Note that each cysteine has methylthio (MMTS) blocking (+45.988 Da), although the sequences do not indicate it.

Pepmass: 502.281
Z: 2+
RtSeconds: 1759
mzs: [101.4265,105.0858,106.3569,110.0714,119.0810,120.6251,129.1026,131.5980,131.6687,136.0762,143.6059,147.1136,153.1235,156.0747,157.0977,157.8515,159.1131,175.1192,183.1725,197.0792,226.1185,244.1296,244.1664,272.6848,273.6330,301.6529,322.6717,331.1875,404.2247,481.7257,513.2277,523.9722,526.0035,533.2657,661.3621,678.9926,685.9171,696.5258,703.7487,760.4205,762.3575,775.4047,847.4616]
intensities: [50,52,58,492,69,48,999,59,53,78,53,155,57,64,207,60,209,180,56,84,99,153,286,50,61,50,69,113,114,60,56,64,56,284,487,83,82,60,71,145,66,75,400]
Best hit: GVSVKEQTR, secure, 99%
Modifications: none
Calculated monoisotopic mass: 1002.5458 Da
Bond coverage: 6 of 8
Precursor neutral mass: 1002.547 Da
Order taken from the database: G1-V2, Q7-T8
Annotated peaks: 129.10 [a2+], 661.36 [y5+], 847.46 [y7+], 533.27 [y4+], 157.10 [b2+], 175.12 [y1+], 244.13 [b3+], 760.42 [y6+], 404.22 [y3+], 331.19 [y5++], 226.12 [b3-H2O+], 322.67 [y5-NH3++]

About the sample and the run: Peptides were generated by digestion with trypsin. How were the spectra acquired? On LTQ Orbitrap Velos, using HCD.